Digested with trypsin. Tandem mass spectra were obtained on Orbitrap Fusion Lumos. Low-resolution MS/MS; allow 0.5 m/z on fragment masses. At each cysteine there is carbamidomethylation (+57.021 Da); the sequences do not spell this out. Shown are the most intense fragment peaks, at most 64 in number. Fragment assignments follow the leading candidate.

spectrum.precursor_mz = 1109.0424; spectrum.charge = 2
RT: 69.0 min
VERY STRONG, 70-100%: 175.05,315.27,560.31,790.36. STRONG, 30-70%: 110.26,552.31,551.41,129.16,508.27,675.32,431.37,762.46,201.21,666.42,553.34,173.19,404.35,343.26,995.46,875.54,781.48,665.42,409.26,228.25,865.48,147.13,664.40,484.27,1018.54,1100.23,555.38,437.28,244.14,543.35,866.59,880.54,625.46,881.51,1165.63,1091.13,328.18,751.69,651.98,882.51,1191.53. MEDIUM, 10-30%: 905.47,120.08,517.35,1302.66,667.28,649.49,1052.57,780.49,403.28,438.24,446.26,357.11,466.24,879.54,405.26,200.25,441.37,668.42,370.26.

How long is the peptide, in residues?
Number of residues: 19.

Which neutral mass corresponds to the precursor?
That works out to 2216.070 Da: (m/z − 1.00728) × 2.

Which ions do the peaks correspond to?
175.05 is y1, 431.37 is y3, 560.31 is y4, 675.32 is y5, 790.36 is y6, 905.47 is y7, 1018.54 is y8, 1165.63 is y9, 1302.66 is y10, 651.98 is y10 2+, 201.21 is b2, 315.27 is b3, 543.35 is b5, 1052.57 is b10, 173.19 is a2, 1100.23 is parent-H2O 2+, 110.26 is H immonium, 120.08 is F immonium

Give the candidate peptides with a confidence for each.
1) SINIDATSIHFLDDDEKQR: 0.99

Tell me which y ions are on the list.
y1, y3, y4, y5, y6, y7, y8, y9 and y10.